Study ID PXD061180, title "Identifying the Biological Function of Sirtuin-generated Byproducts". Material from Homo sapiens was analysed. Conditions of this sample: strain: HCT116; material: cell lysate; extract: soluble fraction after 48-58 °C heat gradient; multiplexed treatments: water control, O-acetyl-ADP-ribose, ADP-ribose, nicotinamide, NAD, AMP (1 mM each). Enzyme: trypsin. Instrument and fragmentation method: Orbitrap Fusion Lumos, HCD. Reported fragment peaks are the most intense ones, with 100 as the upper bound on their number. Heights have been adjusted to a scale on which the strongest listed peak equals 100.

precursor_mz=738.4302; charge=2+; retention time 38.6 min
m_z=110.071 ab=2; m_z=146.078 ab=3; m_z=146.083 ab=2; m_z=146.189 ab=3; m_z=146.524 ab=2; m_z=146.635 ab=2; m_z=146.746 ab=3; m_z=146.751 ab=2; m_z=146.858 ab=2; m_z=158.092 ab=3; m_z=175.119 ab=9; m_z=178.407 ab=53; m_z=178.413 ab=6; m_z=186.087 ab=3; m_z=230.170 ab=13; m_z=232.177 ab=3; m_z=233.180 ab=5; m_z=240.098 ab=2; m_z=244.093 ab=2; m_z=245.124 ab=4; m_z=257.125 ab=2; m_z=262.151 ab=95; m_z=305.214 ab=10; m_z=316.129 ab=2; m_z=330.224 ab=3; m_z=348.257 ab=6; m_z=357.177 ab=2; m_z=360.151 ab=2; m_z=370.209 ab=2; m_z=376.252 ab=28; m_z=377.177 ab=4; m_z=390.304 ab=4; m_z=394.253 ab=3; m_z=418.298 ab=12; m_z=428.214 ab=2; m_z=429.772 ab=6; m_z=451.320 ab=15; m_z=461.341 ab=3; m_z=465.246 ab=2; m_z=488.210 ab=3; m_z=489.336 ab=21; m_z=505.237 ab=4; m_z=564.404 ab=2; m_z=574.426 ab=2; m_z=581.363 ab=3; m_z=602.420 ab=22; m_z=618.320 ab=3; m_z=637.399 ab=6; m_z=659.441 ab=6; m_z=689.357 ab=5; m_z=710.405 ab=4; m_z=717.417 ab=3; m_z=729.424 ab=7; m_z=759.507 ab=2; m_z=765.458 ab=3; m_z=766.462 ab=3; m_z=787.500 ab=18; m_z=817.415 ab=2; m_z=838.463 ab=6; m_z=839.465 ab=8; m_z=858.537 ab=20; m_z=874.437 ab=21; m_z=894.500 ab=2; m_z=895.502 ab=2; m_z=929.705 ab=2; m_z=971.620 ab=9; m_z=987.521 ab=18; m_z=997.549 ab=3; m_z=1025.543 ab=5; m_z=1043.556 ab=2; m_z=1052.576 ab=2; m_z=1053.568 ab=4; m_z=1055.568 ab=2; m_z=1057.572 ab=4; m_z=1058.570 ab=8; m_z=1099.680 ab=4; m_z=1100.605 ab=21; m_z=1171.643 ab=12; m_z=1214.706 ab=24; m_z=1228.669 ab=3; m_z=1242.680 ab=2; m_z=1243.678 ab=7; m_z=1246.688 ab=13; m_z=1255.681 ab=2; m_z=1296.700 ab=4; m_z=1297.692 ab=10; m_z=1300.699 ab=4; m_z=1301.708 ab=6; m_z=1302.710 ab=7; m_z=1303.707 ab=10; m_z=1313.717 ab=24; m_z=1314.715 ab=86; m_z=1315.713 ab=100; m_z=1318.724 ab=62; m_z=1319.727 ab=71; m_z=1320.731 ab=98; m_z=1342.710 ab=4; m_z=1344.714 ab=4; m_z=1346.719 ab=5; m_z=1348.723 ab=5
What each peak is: y(1)-NH3+ = 158.092; y(1)+ = 175.119; y(2)-NH3+ = 245.124; int GQA = 257.125; y(2)+ = 262.151; intact tag = 305.214; a(1)+ = 348.257; int LQD = 357.177; y(3)-NH3+ = 360.151; int LGQA = 370.209; b(1)+ = 376.252; y(3)+ = 377.177; int ALQD = 428.214; a(2)+ = 461.341; y(4)-NH3+ = 488.210; b(2)+ = 489.336; y(4)+ = 505.237; a(3)+ = 574.426; b(3)+ = 602.420; y(5)+ = 618.320; b(4)+ = 659.441; y(6)+ = 689.357; prec-H2O++ = 729.424; a(5)+ = 759.507; b(5)+ = 787.500; y(7)+ = 817.415; b(6)+ = 858.537; y(8)+ = 874.437; b(7)+ = 971.620; y(9)+ = 987.521; b(8)+ = 1099.680; y(10)+ = 1100.605; b(9)+ = 1214.706
Potential peptides: {"[+304.2071]-ALLGQALQDSR": 0.99}
Precursor mass error: +2.0 ppm
Bond coverage: 10 of 10
Source protein: Thioredoxin reductase 1, cytoplasmic (TXNRD1, Q16881)
Location: 224-234
Measured neutral mass: 1474.846 Da
Order not fixed by the main ion series: none